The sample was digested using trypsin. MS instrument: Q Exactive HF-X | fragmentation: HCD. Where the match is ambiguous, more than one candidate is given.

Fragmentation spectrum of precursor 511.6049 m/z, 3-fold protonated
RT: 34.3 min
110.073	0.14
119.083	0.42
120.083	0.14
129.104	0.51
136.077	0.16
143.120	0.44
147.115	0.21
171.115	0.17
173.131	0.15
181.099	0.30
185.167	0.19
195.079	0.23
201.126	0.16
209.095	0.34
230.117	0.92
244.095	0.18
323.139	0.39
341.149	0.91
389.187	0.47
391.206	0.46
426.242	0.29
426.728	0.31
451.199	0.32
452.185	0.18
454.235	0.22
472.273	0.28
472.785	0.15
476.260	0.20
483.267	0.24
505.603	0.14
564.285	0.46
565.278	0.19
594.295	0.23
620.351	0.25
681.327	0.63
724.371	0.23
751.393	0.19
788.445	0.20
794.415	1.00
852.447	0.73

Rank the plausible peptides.
QPDQIVTMTKPM[+15.9949]K
Certainty: firm

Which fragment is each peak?
y1-18 (129.104); y1 (147.115); b2-17 (209.095); b3-18 (323.139); b3 (341.149); y3 (391.206); y7^2+ (426.728); b4-18 (451.199); b4-17 (452.185); internal PDQI (454.235); y8^2+ (476.260); parent-18^3+ (505.603); b5-18 (564.285); y5 (620.351); y6 (751.393); y7-64 (788.445); y7 (852.447)

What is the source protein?
PhnD/SsuA/transferrin family substrate-binding protein (KII88_00575, A0AB35FXA4, Leuconostoc gelidum), residues 50 to 62.

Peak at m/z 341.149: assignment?
The peak at m/z 341.149 comes from b3, that is, the first 3 residues (QPD), charge 1+.

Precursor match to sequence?
Theory gives m/z 511.5986; the error is then +12.4 ppm.